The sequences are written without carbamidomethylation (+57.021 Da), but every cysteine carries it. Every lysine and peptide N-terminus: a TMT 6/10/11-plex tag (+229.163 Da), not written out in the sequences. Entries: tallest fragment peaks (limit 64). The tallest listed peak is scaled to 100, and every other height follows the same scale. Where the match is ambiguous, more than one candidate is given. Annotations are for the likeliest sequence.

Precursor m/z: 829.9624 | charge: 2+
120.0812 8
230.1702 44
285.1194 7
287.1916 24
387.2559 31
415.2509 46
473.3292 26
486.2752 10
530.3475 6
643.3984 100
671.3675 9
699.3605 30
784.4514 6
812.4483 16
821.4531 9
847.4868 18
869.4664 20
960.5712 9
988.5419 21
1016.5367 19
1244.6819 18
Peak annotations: 120.0812 (immonium F), 230.1702 (tag ion), 285.1194 (internal P[Oxidation]GN), 287.1916 (b_1), 387.2559 (a_2), 415.2509 (b_2), 473.3292 (y_2), 530.3475 (y_3), 643.3984 (y_4), 671.3675 (a_5), 699.3605 (b_5), 784.4514 (a_6), 812.4483 (b_6), 821.4531 (parent-NH3 2+), 847.4868 (y_6), 869.4664 (b_7), 960.5712 (y_7), 988.5419 (a_8), 1016.5367 (b_8), 1244.6819 (y_10)
First choice: GQP[Oxidation]GNIGFP[Oxidation]GPK
Confidence: 0.70
Runners-up: other - 0.30
Neutral mass: 1657.910 Da

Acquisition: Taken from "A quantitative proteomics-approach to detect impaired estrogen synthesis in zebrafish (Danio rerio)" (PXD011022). Organism: Danio rerio. The sample: material: testis; time: 21 days exposure. The digesting enzyme was trypsin. The data come from Q Exactive.